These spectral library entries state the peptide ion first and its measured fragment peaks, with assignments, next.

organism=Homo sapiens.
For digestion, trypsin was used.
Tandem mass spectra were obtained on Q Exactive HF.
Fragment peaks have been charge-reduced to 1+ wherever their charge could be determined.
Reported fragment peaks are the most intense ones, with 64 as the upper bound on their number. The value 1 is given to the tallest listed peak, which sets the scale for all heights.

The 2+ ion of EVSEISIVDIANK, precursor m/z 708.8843
MZ=1103.57|INT=1.00,
MZ=201.12|INT=0.55 "a2",
MZ=1416.81|INT=0.51,
MZ=407.23|INT=0.49,
MZ=197.13|INT=0.43,
MZ=697.35|INT=0.37,
MZ=859.49|INT=0.35 "y8",
MZ=1006.52|INT=0.30,
MZ=261.16|INT=0.29 "y2",
MZ=215.14|INT=0.22,
MZ=147.11|INT=0.21 "y1",
MZ=217.08|INT=0.21,
MZ=362.20|INT=0.18,
MZ=183.11|INT=0.18,
MZ=155.08|INT=0.18,
MZ=836.41|INT=0.18,
MZ=890.49|INT=0.18,
MZ=560.30|INT=0.18 "y5",
MZ=301.15|INT=0.16,
MZ=199.07|INT=0.16,
MZ=229.12|INT=0.16 "b2",
MZ=676.36|INT=0.15,
MZ=972.56|INT=0.15 "y9",
MZ=1003.58|INT=0.15,
MZ=445.28|INT=0.14 "y4",
MZ=296.20|INT=0.14,
MZ=659.37|INT=0.13 "y6",
MZ=332.19|INT=0.13 "y3",
MZ=298.14|INT=0.12 "b3-H2O",
MZ=187.14|INT=0.12,
MZ=949.49|INT=0.11,
MZ=226.12|INT=0.11,
MZ=563.27|INT=0.11,
MZ=268.17|INT=0.11,
MZ=1288.69|INT=0.10,
MZ=669.35|INT=0.10,
MZ=598.28|INT=0.10,
MZ=173.13|INT=0.10,
MZ=741.44|INT=0.10,
MZ=789.44|INT=0.10,
MZ=211.11|INT=0.09 "b2-H2O",
MZ=235.11|INT=0.09,
MZ=415.22|INT=0.09 "SIVD internal",
MZ=386.24|INT=0.09,
MZ=330.17|INT=0.08 "SEI internal",
MZ=233.13|INT=0.08,
MZ=427.18|INT=0.08 "b4-H2O",
MZ=449.23|INT=0.08,
MZ=581.26|INT=0.08,
MZ=284.12|INT=0.08,
MZ=652.33|INT=0.08,
MZ=186.12|INT=0.08,
MZ=889.42|INT=0.07,
MZ=891.48|INT=0.07,
MZ=772.45|INT=0.07 "y7",
MZ=499.32|INT=0.07,
MZ=175.12|INT=0.07,
MZ=854.53|INT=0.07,
MZ=159.09|INT=0.07,
MZ=414.23|INT=0.07,
MZ=1188.64|INT=0.07 "y11",
MZ=527.32|INT=0.07,
MZ=528.31|INT=0.06,
MZ=169.13|INT=0.06
ID confidence: 99%

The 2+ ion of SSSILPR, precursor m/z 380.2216
MZ=385.26|INT=1.00 "y3",
MZ=482.31|INT=0.99,
MZ=251.10|INT=0.90,
MZ=175.12|INT=0.62 "y1",
MZ=585.37|INT=0.58 "y5",
MZ=241.66|INT=0.50,
MZ=272.17|INT=0.34 "y2",
MZ=197.13|INT=0.29,
MZ=173.13|INT=0.28,
MZ=147.11|INT=0.28,
MZ=498.34|INT=0.26 "y4",
MZ=147.08|INT=0.26 "a2",
MZ=255.15|INT=0.24 "y2-NH3",
MZ=217.91|INT=0.23,
MZ=187.14|INT=0.22,
MZ=215.14|INT=0.19,
MZ=347.23|INT=0.18,
MZ=517.33|INT=0.17,
MZ=201.12|INT=0.17,
MZ=288.20|INT=0.14,
MZ=458.27|INT=0.13,
MZ=159.08|INT=0.12,
MZ=175.07|INT=0.11 "b2",
MZ=254.15|INT=0.11,
MZ=237.13|INT=0.11,
MZ=261.16|INT=0.10,
MZ=171.11|INT=0.10,
MZ=446.29|INT=0.10,
MZ=157.06|INT=0.09 "b2-H2O",
MZ=157.13|INT=0.09,
MZ=233.09|INT=0.09,
MZ=244.09|INT=0.09 "b3-H2O",
MZ=465.28|INT=0.09,
MZ=146.06|INT=0.09,
MZ=155.12|INT=0.08,
MZ=368.23|INT=0.08 "y3-NH3",
MZ=547.31|INT=0.08,
MZ=187.11|INT=0.08,
MZ=183.15|INT=0.07,
MZ=185.16|INT=0.07,
MZ=573.37|INT=0.07,
MZ=389.25|INT=0.07,
MZ=233.16|INT=0.07,
MZ=191.08|INT=0.07,
MZ=206.08|INT=0.07,
MZ=544.34|INT=0.07,
MZ=422.27|INT=0.06,
MZ=211.14|INT=0.06,
MZ=325.22|INT=0.06,
MZ=166.06|INT=0.06,
MZ=158.09|INT=0.06 "y1-NH3",
MZ=672.41|INT=0.06 "y6",
MZ=193.13|INT=0.06,
MZ=508.32|INT=0.05,
MZ=175.10|INT=0.05,
MZ=296.16|INT=0.05,
MZ=612.33|INT=0.05,
MZ=464.30|INT=0.05,
MZ=362.20|INT=0.05,
MZ=226.12|INT=0.04,
MZ=683.39|INT=0.04,
MZ=511.78|INT=0.04,
MZ=387.27|INT=0.04,
MZ=371.24|INT=0.04
ID confidence: 99%

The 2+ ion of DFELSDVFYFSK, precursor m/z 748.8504
MZ=235.11|INT=1.00 "a2",
MZ=263.10|INT=0.40 "b2",
MZ=381.21|INT=0.24 "y3",
MZ=992.46|INT=0.15,
MZ=392.14|INT=0.15 "b3",
MZ=147.11|INT=0.14 "y1",
MZ=234.14|INT=0.13 "y2",
MZ=544.28|INT=0.12 "y4",
MZ=215.14|INT=0.12,
MZ=283.14|INT=0.11,
MZ=175.12|INT=0.11,
MZ=197.13|INT=0.11,
MZ=691.34|INT=0.10 "y5",
MZ=228.13|INT=0.08,
MZ=201.12|INT=0.07 "LS internal",
MZ=175.09|INT=0.07,
MZ=173.13|INT=0.07 "LS-CO internal",
MZ=298.14|INT=0.07,
MZ=790.41|INT=0.06 "y6",
MZ=725.36|INT=0.06,
MZ=720.96|INT=0.06,
MZ=213.08|INT=0.06,
MZ=409.17|INT=0.06,
MZ=993.45|INT=0.06,
MZ=199.11|INT=0.05,
MZ=212.10|INT=0.05,
MZ=217.10|INT=0.05,
MZ=1105.53|INT=0.05,
MZ=185.09|INT=0.05,
MZ=227.18|INT=0.05,
MZ=454.47|INT=0.05,
MZ=158.09|INT=0.05,
MZ=1400.52|INT=0.05,
MZ=169.13|INT=0.05,
MZ=359.21|INT=0.04,
MZ=362.17|INT=0.04,
MZ=284.19|INT=0.04,
MZ=227.10|INT=0.04,
MZ=601.35|INT=0.04,
MZ=150.90|INT=0.04,
MZ=187.14|INT=0.04,
MZ=298.10|INT=0.04,
MZ=171.11|INT=0.04,
MZ=159.08|INT=0.04,
MZ=158.07|INT=0.04
ID confidence: 99%

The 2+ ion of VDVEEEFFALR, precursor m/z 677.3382
MZ=1040.50|INT=1.00 "y8",
MZ=911.46|INT=0.94 "y7",
MZ=782.42|INT=0.55 "y6",
MZ=215.10|INT=0.45 "b2",
MZ=1139.57|INT=0.45 "y9",
MZ=653.38|INT=0.42 "y5",
MZ=1254.60|INT=0.36 "y10",
MZ=187.11|INT=0.31 "a2",
MZ=506.31|INT=0.28 "y4",
MZ=175.12|INT=0.26 "y1",
MZ=201.12|INT=0.22 "VE-CO internal",
MZ=229.12|INT=0.19 "VE internal",
MZ=1022.49|INT=0.19 "y8-H2O",
MZ=359.24|INT=0.17 "y3",
MZ=314.17|INT=0.15 "b3",
MZ=169.10|INT=0.13,
MZ=288.20|INT=0.12 "y2",
MZ=893.45|INT=0.11 "y7-H2O",
MZ=344.14|INT=0.10 "DVE internal",
MZ=173.13|INT=0.08,
MZ=259.09|INT=0.07 "EE internal",
MZ=764.40|INT=0.06,
MZ=241.08|INT=0.06 "EE-H2O internal",
MZ=473.19|INT=0.04 "DVEE internal",
MZ=286.17|INT=0.04 "a3",
MZ=388.14|INT=0.04,
MZ=1236.57|INT=0.04,
MZ=358.16|INT=0.04 "VEE internal",
MZ=329.19|INT=0.04,
MZ=370.12|INT=0.04,
MZ=183.15|INT=0.04,
MZ=268.16|INT=0.04,
MZ=228.13|INT=0.04,
MZ=183.11|INT=0.03,
MZ=185.13|INT=0.03 "AL internal",
MZ=230.12|INT=0.03,
MZ=147.11|INT=0.03,
MZ=443.21|INT=0.03 "b4",
MZ=200.14|INT=0.03,
MZ=270.14|INT=0.03,
MZ=216.10|INT=0.03,
MZ=211.14|INT=0.03,
MZ=185.16|INT=0.03,
MZ=157.13|INT=0.03 "AL-CO internal",
MZ=171.11|INT=0.02,
MZ=720.35|INT=0.02,
MZ=326.13|INT=0.02 "DVE-H2O internal",
MZ=158.09|INT=0.02 "y1-NH3",
MZ=169.13|INT=0.02,
MZ=535.21|INT=0.02,
MZ=342.21|INT=0.02 "y3-NH3",
MZ=243.13|INT=0.02,
MZ=954.46|INT=0.02,
MZ=958.50|INT=0.02,
MZ=415.22|INT=0.02 "a4",
MZ=213.09|INT=0.02,
MZ=825.40|INT=0.02,
MZ=249.16|INT=0.02,
MZ=455.17|INT=0.02,
MZ=517.19|INT=0.02,
MZ=489.28|INT=0.02 "y4-NH3",
MZ=197.13|INT=0.02,
MZ=211.11|INT=0.02 "VE-H2O internal",
MZ=249.12|INT=0.02
ID confidence: 99%